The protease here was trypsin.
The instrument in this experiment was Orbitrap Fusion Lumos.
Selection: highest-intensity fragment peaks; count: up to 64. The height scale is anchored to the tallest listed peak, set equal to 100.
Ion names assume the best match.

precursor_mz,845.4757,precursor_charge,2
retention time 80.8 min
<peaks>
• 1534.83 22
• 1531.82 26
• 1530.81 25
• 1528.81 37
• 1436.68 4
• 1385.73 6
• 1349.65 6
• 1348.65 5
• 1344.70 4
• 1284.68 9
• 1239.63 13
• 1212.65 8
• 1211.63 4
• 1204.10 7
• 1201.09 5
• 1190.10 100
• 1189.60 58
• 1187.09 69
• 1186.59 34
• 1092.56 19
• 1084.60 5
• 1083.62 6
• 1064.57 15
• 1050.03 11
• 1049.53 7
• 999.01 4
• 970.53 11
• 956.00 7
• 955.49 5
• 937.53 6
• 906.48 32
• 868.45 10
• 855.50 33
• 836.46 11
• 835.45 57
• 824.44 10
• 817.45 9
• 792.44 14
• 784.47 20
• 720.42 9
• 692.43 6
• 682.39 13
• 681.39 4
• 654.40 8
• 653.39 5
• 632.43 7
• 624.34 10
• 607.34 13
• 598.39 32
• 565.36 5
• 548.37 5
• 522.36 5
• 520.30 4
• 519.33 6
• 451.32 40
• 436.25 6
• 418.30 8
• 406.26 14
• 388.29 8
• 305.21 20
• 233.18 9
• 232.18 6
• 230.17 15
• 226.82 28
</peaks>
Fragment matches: y1 451.32, y2 598.39, y3 784.47, y4 855.50, y5 970.53, y6 1083.62, y9 1284.68, b1 406.26, b3 520.30, b4 607.34, b5 720.42, b6 835.45, b7 906.48, b8 1092.56, b9 1239.63, a5 692.43, a8 1064.57, a9 1211.63, precursor-H2O++ 836.46, whole tag 305.21
Suggested sequence: (+304.21)-TGGSLDAWFK(+304.21), 0.99
Modified residues: a TMTpro tag on the N-terminus and a TMTpro tag on K10; Bonds covered: 8 of 9; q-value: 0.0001; Neutral mass: 1688.937 Da; Stretches of unproven order: none
Probable co-eluting peptide: (+304.21)-LYNEIFQVK(+304.21)PEDK(+304.21) (3+), giving y4 792.44, b4 824.44, b5 937.53, b6 1084.60, b7 1212.65